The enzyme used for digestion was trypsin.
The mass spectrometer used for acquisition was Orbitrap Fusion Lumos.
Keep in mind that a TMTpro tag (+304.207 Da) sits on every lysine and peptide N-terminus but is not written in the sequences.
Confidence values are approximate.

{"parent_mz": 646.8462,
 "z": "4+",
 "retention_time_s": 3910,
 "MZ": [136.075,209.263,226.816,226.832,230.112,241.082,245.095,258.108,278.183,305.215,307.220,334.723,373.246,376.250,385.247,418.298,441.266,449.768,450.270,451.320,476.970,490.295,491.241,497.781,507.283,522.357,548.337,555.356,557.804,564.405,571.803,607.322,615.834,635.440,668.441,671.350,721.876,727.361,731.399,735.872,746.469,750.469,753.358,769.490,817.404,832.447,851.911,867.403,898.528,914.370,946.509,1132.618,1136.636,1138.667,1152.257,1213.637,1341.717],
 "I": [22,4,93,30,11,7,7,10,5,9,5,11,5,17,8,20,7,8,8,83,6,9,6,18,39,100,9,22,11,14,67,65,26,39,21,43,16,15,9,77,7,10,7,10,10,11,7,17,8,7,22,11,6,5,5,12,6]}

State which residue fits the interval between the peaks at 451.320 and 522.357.
A residue mass of 71.037, that of alanine (A), matches the observed gap of 71.037.

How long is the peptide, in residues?
17 residues.

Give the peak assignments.
136.075 (imm(Y)), 230.112 (internal TQ), 258.108 (internal QE), 278.183 (b2^2), 305.215 (whole tag), 334.723 (b3^2), 385.247 (b4^2), 418.298 (b1), 449.768 (b5^2), 450.270 (b5^2 isotope), 451.320 (y1), 507.283 (b6^2), 522.357 (y2), 555.356 (b2), 571.803 (b7^2), 607.322 (b8^2), 635.440 (y3), 668.441 (b3), 671.350 (b9^2), 727.361 (b10-17^2), 735.872 (b10^2), 746.469 (y4-17), 769.490 (b4), 817.404 (b11^2), 851.911 (b12-18^2), 898.528 (b5), 1213.637 (b8)

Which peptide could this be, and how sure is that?
LHITEDEAQEYSTQLAK, 0.99

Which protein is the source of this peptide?
Aspartyl/glutamyl-tRNA(Asn/Gln) amidotransferase subunit C (gatC, Q6MRL8), residues 16 to 32.